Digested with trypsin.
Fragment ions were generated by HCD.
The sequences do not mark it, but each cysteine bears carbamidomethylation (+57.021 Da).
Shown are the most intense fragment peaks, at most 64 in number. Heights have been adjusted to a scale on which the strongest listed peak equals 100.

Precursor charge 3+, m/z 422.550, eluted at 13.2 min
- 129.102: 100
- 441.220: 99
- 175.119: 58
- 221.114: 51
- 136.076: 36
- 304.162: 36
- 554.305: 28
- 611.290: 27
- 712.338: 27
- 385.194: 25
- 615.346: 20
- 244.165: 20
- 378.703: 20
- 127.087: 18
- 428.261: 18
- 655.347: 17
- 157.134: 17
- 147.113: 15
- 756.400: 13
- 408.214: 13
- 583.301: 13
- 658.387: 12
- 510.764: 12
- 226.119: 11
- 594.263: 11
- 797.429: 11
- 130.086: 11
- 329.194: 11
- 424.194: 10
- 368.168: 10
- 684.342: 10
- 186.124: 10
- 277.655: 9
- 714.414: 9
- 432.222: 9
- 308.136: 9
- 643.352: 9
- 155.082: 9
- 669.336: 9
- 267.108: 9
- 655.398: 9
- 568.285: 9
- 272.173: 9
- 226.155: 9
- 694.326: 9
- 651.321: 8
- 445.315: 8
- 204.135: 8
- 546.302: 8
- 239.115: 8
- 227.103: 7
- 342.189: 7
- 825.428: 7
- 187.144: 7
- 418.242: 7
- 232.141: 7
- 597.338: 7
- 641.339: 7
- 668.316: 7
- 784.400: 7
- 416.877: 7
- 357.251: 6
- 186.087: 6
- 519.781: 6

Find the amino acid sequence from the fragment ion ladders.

Neutral precursor mass: 1264.628 Da, from m/z 422.550 at charge 3+.

y-ion ladder, read starting at the C-terminus, from H2O plus a proton (19.018):
y1 175.119: +156.101 = R
y2 304.162: +129.043 = E
y3 441.220: +137.058 = H
y4 554.305: +113.085 = L/I
y5 655.347: +101.042 = T
y6 784.400: +129.053 = E
Remaining mass between the last y ion and MH+: 481.24 = a stretch that the mass alone does not identify

Take a proton (1.007) as the start and read the b series from the N-terminus:
b ion 385.194: +384.187 = a stretch that the mass alone does not identify
b ion 611.290: +226.096 = tentatively E + P, order unknown
b ion 712.338: +101.048 = T
b ion 825.428: +113.090 = L/I
From: last b ion; to: whole peptide (MH+ - H2O); difference: 422.20 = a stretch that the mass alone does not identify

Across the two ladders, b 385.194 to the complement of y 784.400: 97.05 = P

What the steps support is [384.187]PETLHER; they leave the rest open. Leu and Ile weigh the same, so both are written L.

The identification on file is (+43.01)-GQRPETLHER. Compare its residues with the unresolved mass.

384.187 Da is (+43.01)-GQR, whose residues add up to 384.187.
Total: 1264.627 Da calculated, 1264.628 Da from the precursor.

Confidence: 0.99
Ion assignments: y_1 = 175.119, y_3++ = 221.114, internal PE = 227.103, internal HE-CO = 239.115, internal HE = 267.108, y_4++ = 277.655, y_2 = 304.162, b_3-NH3 = 368.168, b_3 = 385.194, p-NH3+++ = 416.877, y_3-NH3 = 424.194, y_7-H2O++ = 432.222, y_3 = 441.220, y_8-NH3++ = 510.764, y_4 = 554.305, y_9++ = 583.301, b_5-NH3 = 594.263, b_5 = 611.290, y_5 = 655.347, a_6 = 684.342, b_6-H2O = 694.326, b_6 = 712.338, y_6 = 784.400, a_7 = 797.429, b_7 = 825.428